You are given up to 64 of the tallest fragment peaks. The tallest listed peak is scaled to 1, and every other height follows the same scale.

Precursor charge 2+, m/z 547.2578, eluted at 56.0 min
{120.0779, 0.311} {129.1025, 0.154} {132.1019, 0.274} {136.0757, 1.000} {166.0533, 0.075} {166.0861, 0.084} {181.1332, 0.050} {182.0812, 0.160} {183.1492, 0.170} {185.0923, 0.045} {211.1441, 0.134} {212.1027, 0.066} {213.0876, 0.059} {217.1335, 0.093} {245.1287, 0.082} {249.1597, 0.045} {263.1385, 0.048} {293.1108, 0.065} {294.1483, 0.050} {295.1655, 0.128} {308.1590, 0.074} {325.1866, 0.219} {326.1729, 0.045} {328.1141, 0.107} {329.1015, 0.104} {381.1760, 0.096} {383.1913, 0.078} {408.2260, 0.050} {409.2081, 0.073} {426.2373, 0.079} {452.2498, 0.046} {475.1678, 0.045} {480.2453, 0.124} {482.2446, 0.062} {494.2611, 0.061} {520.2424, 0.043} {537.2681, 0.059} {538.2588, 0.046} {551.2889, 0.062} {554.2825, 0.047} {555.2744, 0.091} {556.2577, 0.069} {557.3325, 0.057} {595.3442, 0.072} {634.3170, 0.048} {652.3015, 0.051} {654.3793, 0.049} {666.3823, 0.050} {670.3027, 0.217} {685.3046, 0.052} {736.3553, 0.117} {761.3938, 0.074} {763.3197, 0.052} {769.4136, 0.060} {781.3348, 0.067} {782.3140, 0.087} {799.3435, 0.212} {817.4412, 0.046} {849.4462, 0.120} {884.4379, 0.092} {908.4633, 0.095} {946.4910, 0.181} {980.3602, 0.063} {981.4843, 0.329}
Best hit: NPITEDEYL
Probability correct: 0.99
Lower-ranked matches: n/a
Modified residues: none
Chemical formula: C48H72N10O19
Intensity explained: 46%
Bond coverage: 7 of 8
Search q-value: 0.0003
From protein: Guanylate-binding protein 4 (GBP4, Q96PP9)
Residues: 207-215
Neutral mass: 1092.501 Da
Order taken from the database: N1-P2
Labelled peaks: y1 = 132.1019 | y2 = 295.1655 | b2 = 212.1027 | b3 = 325.1866 | b4 = 426.2373 | b5 = 555.2744 | b6 = 670.3027 | b7 = 799.3435 | b3-NH3 = 308.1590 | b4-H2O = 408.2260 | b4-NH3 = 409.2081 | b5-H2O = 537.2681 | b7-H2O = 781.3348 | b7-NH3 = 782.3140 | int PI-CO = 183.1492 | int PI = 211.1441 | int EY = 293.1108 | int TEDE = 475.1678 | int PITED = 556.2577 | int PITEDE = 685.3046 | immonium Y = 136.0757

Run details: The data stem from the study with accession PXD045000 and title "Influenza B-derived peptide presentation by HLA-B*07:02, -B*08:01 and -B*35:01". The material is from Homo sapiens. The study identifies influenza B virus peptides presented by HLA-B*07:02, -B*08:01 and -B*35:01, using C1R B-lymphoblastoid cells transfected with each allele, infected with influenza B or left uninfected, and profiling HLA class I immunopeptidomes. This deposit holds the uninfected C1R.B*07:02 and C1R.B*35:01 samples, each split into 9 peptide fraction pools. Experimental condition: strain: C1R.B*35:01; material: B-lymphoblastoid cells; genotype: transfected with HLA-B*35:01; treatment: uninfected; extract: HLA class I peptides immunopurified with W6/32 antibody; fraction: pool 8. Note that the peptides were measured with no protease digestion. Measured on Q Exactive.